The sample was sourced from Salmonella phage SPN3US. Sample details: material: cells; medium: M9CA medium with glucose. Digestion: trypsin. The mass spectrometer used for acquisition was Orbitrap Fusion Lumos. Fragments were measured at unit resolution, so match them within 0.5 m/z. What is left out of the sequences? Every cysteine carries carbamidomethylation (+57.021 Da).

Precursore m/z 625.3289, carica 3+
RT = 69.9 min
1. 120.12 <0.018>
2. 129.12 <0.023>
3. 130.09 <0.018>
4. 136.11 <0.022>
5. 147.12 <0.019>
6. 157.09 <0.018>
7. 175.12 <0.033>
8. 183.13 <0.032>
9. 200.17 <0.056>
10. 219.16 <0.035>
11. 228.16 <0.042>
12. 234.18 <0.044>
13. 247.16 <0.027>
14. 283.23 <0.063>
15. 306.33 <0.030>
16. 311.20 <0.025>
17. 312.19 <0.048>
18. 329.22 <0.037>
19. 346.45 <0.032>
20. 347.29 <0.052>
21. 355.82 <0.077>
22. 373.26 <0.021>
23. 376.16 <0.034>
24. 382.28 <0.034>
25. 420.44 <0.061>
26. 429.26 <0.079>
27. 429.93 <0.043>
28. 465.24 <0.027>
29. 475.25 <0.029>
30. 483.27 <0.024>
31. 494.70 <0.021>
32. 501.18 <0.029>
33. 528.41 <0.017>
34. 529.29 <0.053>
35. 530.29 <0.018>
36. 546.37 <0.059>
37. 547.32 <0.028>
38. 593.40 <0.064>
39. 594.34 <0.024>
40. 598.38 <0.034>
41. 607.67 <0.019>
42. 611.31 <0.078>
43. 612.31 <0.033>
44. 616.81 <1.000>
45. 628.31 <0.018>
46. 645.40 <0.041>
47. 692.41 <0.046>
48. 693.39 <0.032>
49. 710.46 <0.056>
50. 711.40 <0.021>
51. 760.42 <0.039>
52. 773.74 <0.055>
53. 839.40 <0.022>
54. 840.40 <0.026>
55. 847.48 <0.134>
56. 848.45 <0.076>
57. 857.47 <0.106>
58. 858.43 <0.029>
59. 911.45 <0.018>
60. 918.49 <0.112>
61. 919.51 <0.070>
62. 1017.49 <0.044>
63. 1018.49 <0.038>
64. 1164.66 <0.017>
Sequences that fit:
1. QVTPGQVM(+15.99)VASDVAQLSK [99%]
Modified residues: oxidation on M8 | Calculated mass: 1872.9615 Da | Intensity explained: 44% | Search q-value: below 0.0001 | Observed mass: 1872.965 Da
Matched peaks: 129.12: y(1)-H2O, 147.12: y(1), 200.17: a(2), 228.16: b(2), 234.18: y(2), 311.20: b(3)-H2O, 312.19: b(3)-NH3, 347.29: y(3), 465.24: b(5)-H2O, 475.25: y(4), 483.27: b(5), 529.29: y(5)-NH3, 530.29: y(5)-NH3 13C, 546.37: y(5), 547.32: y(5) 13C, 593.40: b(6)-H2O, 611.31: b(6), 612.31: b(6) 13C, 645.40: y(6), 692.41: b(7)-H2O, 710.46: b(7), 711.40: b(7) 13C, 760.42: y(7), 839.40: b(8)-H2O, 840.40: b(8)-NH3, 847.48: y(8), 848.45: y(8) 13C, 857.47: b(8), 858.43: b(8) 13C, 918.49: y(9), 919.51: y(9) 13C, 1017.49: y(10), 1164.66: y(11)